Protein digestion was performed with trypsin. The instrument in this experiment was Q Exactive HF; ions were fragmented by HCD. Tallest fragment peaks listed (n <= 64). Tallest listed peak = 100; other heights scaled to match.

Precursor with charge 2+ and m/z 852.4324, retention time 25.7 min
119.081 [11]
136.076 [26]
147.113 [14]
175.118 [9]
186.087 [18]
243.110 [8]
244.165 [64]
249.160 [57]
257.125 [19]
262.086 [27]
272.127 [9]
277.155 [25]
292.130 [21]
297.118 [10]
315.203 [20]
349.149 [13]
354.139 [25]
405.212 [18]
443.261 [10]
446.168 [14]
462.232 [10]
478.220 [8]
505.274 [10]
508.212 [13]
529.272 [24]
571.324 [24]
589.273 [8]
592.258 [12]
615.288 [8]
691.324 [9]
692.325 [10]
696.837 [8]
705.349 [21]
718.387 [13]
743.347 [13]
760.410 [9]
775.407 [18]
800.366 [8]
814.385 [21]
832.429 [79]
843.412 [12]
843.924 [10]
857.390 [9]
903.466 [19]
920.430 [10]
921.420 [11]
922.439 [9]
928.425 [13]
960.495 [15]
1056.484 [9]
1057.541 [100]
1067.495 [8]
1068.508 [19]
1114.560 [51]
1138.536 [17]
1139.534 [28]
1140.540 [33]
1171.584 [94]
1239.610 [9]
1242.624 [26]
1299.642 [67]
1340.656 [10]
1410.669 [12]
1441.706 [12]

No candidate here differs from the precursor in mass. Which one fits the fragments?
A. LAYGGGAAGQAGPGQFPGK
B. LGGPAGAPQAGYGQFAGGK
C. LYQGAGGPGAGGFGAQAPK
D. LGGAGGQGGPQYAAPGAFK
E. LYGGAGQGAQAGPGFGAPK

C, which is LYQGAGGPGAGGFGAQAPK.

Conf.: 99%
What each peak is:
ion	m/z
y1	147.113
y2	244.165
y3	315.203
y4	443.261
y6	571.324
y7	718.387
y8	775.407
y9	832.429
y10	903.466
y11	960.495
y12	1057.541
y12^2	529.272
y13	1114.560
y14	1171.584
y15	1242.624
y16	1299.642
b2	277.155
b3	405.212
b4	462.232
y17-17	1410.669
a2	249.160
internal-QG	186.087
internal-GAGG	243.110
internal-QGA	257.125
internal-YQ	292.130
internal-YQG	349.149
immonium Y	136.076
Apparently also in the isolation window: TC[+57.0215]TTVAFTQVNSEDK (2+), giving b2 262.086, y5 592.258, y6 691.324, y8 920.430, y9 1067.495, y10 1138.536